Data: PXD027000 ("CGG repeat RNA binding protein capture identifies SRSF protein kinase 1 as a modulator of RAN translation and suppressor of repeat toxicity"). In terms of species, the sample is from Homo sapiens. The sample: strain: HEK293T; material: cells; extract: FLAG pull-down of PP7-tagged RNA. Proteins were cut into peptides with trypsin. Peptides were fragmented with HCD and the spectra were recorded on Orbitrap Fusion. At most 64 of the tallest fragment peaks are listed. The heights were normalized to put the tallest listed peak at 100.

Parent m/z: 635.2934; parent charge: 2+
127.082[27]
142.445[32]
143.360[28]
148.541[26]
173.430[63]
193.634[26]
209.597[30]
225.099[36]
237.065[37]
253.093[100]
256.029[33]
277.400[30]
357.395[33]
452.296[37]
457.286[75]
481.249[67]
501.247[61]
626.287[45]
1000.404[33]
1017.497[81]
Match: unknown